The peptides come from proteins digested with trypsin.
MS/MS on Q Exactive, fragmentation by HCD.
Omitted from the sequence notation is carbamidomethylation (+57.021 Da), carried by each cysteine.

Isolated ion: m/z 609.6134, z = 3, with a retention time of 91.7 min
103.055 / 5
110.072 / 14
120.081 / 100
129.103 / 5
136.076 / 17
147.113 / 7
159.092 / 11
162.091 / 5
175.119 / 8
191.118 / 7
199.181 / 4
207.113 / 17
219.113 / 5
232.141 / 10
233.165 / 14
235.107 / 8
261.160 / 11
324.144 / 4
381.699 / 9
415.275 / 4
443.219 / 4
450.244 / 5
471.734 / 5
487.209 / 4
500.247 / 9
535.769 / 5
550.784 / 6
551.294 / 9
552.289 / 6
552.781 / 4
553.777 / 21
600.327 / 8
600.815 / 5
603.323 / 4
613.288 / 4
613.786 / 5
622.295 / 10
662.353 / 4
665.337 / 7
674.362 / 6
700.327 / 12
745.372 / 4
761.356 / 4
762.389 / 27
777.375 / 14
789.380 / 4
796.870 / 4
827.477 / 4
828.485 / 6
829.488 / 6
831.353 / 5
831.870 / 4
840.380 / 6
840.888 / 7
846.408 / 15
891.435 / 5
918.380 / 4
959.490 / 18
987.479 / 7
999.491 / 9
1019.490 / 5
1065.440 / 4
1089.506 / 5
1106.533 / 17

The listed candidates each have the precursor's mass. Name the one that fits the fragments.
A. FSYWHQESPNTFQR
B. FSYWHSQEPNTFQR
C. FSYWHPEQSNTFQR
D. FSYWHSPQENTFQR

B, peptide FSYWHSQEPNTFQR. In terms of matched b and y ions, the counts are 12 for A, 14 for B, 9 for C and 10 for D.

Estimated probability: 0.99
Labelled peaks: imm. F at 120.081; y6 at 762.389; y9 at 1106.533; a2 at 207.113; imm. Y at 136.076; imm. H at 110.072; imm. W at 159.092; y10^2 at 622.295; y6^2 at 381.699; y4 at 551.294; y1 at 175.119; b2 at 235.107; y5 at 665.337; y13^2+i at 840.888; y13^2 at 840.380; y7 at 891.435; y10-17^2 at 613.786; y3 at 450.244; y8 at 1019.490; y9-17 at 1089.506; int. WH at 324.144; b8 at 1065.440; int. YWH at 487.209; y13-17^2 at 831.870; y10-18^2 at 613.288; b7-18 at 918.380; y12^2 at 796.870